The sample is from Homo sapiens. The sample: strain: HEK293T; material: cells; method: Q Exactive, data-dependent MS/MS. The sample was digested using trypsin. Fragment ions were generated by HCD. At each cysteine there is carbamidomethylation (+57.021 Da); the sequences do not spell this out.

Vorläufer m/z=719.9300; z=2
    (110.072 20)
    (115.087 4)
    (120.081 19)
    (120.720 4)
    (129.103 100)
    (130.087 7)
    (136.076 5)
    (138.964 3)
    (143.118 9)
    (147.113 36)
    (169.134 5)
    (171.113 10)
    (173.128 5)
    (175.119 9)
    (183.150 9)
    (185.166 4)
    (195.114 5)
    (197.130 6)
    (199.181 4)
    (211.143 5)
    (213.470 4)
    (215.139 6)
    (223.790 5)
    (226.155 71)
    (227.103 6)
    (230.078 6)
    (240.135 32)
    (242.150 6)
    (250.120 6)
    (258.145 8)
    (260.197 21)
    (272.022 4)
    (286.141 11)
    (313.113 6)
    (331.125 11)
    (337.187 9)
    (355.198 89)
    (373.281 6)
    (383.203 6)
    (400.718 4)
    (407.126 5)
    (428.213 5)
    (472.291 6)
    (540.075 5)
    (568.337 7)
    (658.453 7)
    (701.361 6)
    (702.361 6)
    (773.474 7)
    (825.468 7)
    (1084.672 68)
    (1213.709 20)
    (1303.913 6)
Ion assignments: 129.103 [y1-H2O+], 130.087 [y1-NH3+], 147.113 [y1+], 183.150 [internal PI-CO], 197.130 [internal IT-H2O], 211.143 [internal PI], 215.139 [internal IT], 226.155 [b2+], 227.103 [internal EP], 240.135 [internal KE-H2O], 258.145 [internal KE], 260.197 [y2+], 337.187 [b3-H2O+], 355.198 [b3+], 373.281 [y3+], 658.453 [y6+], 773.474 [y7+], 1084.672 [y10+], 1213.709 [y11+]
Peptide call: PKEPITDVSVIIK
Certainty: 99%
Chemical formula: C66H115N15O20 | Calculated mass: 1437.8443 Da | Error: +0.8 ppm | From protein: C-myc promoter-binding protein (DENND4A, Q7Z401) | Location: 41-53 | Measured neutral mass: 1437.845 Da | Residues whose order the peaks leave open: P1-K2, P4-T6, V8-V10